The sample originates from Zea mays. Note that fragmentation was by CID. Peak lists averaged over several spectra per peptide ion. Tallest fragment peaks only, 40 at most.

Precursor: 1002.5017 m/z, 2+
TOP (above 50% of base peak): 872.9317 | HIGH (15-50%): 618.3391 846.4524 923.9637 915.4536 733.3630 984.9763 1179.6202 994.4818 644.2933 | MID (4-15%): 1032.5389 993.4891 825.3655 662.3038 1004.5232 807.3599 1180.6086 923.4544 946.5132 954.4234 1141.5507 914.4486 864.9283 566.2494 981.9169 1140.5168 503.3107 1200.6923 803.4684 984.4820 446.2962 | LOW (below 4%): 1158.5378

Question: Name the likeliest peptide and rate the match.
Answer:
- ASTPGTFYFSVLDN(deam)GVISK (99%)

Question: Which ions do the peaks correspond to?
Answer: 446.2962 -> y4; 503.3107 -> y5; 566.2494 -> internal PGTFY; 618.3391 -> y6; 644.2933 -> b7-H2O; 662.3038 -> b7; 733.3630 -> y7; 807.3599 -> b8-H2O; 825.3655 -> b8; 846.4524 -> y8; 872.9317 -> y16^2; 914.4486 -> y17-H2O^2; 923.4544 -> y17^2; 923.9637 -> y17^2 M+1; 954.4234 -> b9-H2O; 993.4891 -> parent-H2O^2; 1032.5389 -> y10; 1140.5168 -> b11-H2O; 1158.5378 -> b11; 1179.6202 -> y11; 1180.6086 -> y11 M+1